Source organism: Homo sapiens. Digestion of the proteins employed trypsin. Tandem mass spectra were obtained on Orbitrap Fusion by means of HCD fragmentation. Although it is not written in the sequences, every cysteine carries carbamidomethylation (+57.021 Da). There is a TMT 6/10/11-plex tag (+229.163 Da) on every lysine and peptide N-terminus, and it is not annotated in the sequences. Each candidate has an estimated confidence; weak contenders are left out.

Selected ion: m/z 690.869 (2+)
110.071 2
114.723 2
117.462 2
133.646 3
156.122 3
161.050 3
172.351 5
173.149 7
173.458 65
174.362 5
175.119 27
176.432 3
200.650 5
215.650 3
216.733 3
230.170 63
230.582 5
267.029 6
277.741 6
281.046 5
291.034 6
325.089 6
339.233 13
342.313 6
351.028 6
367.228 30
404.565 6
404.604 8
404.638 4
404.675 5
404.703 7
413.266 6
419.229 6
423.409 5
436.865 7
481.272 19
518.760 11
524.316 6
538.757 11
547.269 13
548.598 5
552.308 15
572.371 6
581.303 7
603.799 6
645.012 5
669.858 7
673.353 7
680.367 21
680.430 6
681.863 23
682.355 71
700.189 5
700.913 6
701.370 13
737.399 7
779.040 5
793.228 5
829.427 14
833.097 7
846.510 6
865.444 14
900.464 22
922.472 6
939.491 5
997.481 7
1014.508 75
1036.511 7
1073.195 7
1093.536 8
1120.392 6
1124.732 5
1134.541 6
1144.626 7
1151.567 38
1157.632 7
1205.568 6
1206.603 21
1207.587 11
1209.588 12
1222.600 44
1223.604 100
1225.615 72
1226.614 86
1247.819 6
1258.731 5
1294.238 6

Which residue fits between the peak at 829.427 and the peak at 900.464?
The step is 71.037; alanine (A) has residue mass 71.037 and matches it.

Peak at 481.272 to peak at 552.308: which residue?
That is a gap of 71.036, so it matches alanine (A) (residue mass 71.037).

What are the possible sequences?
HNAQGQGNGLR
Chance of being right: 0.99

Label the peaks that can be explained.
110.071: H immonium; 175.119: y1; 230.170: whole tag; 339.233: a1; 367.228: b1; 481.272: b2; 518.760: b8++; 524.316: a3; 538.757: b9-NH3++; 547.269: b9++; 552.308: b3; 680.367: b4; 681.863: precursor-H2O++; 682.355: precursor-NH3++; 701.370: y7; 829.427: y8; 865.444: b6; 900.464: y9; 922.472: b7; 997.481: y10-NH3; 1014.508: y10; 1036.511: b8; 1093.536: b9

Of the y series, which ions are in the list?
y1, y7, y8, y9 and y10.

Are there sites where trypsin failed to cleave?
None present.

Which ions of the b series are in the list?
b1, b2, b3, b4, b6, b7, b8 and b9.

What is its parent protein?
Protein phosphatase 1A (PPM1A, P35813), residues 13 to 23.